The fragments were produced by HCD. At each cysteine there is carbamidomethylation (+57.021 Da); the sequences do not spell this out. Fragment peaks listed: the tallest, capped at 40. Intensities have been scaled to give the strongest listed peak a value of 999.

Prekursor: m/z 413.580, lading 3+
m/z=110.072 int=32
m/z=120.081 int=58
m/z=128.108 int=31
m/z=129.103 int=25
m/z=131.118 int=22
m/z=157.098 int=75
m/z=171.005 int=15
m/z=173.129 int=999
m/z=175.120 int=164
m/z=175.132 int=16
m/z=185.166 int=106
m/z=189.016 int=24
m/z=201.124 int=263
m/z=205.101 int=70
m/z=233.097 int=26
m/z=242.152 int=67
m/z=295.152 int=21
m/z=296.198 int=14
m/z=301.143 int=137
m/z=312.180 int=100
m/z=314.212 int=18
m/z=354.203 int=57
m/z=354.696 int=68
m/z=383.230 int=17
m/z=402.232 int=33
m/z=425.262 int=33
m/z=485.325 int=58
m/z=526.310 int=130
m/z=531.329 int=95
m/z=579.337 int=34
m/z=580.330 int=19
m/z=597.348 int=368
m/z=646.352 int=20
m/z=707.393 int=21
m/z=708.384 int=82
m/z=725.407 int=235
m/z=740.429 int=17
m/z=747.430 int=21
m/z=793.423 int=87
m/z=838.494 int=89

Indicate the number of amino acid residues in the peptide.
11 residues long.

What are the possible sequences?
SLSLLQATLHR
Certainty: 98%
Competing matches: none found

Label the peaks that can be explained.
173.129 a(2) | 597.348 y(5) | 201.124 b(2) | 725.407 y(6) | 175.120 y(1) | 526.310 y(4) | 312.180 y(2) | 838.494 y(7) | 708.384 y(6)-NH3 | 354.696 y(6)-NH3^2 | 242.152 internal LQ | 354.203 y(6)-H2O^2 | 579.337 y(5)-H2O | 425.262 y(3) | 110.072 imm. H | 707.393 y(6)-H2O | 295.152 y(2)-NH3 | 383.230 b(4)-H2O

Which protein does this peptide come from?
Dynactin subunit 1 (DCTN1, Q14203), residues 659 to 669.

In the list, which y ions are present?
y1, y2, y3, y4, y5, y6 and y7.